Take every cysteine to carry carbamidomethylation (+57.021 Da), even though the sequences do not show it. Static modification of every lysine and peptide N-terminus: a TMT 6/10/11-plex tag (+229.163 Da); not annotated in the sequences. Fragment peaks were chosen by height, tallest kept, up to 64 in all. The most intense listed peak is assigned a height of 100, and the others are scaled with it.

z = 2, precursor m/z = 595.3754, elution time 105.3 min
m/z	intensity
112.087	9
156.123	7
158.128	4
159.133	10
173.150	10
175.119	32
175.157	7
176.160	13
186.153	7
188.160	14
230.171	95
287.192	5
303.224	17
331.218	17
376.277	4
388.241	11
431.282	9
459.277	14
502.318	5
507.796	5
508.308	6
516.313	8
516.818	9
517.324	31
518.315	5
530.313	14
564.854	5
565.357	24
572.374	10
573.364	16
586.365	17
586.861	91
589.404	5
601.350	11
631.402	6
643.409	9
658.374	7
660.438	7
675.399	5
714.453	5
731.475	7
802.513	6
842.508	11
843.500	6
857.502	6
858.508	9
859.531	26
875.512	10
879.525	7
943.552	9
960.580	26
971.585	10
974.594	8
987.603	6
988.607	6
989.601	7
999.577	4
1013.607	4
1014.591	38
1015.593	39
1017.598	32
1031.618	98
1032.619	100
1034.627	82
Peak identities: 175.119 is y1, 589.404 is y3, 660.438 is y4, 731.475 is y5, 802.513 is y6, 859.531 is y7, 331.218 is b1, 388.241 is b2, 459.277 is b3, 530.313 is b4, 601.350 is b5, 658.374 is b6, 572.374 is y3-NH3, 643.409 is y4-NH3, 714.453 is y5-NH3, 842.508 is y7-NH3, 303.224 is a1, 431.282 is a3, 502.318 is a4, 586.365 is parent-H2O++, 586.861 is parent-NH3++, 112.087 is imm R-NH3, 230.171 is tag ion
Best candidate: TGAAAGKR - 99%
Theoretical neutral mass: 1188.7344 Da; Precursor mass error: +1.5 ppm; Matched intensity: 38%; Bond coverage: 7 of 7; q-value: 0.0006; Protein match: Histone H1.3 (H1-3, P43277); Order taken from the database: none

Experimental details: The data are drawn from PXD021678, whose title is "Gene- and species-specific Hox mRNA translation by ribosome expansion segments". The biological material was derived from Mus musculus. The study asks how a stem-loop in the 5' UTR of mouse Hoxa9 mRNA recruits ribosomes through rRNA expansion segment ES9S. RNA-protein complexes were pulled down with 4xS1m-aptamer fusion RNAs (Hoxa9 elements P3 and P4 in C3H/10T1/2 cell lysate; Hoxa9 IRES180 and an unrelated viral IRES in E11.5 embryo lysate) against an aptamer-only control, and quantified by TMT 6plex. Recorded for this sample: strain: C3H/10T1/2; material: cell lysate; extract: 4xS1m aptamer RNA pulldown, RNase A eluate. The proteins underwent trypsin digestion. Fragmentation: HCD; instrument: LTQ Orbitrap Elite.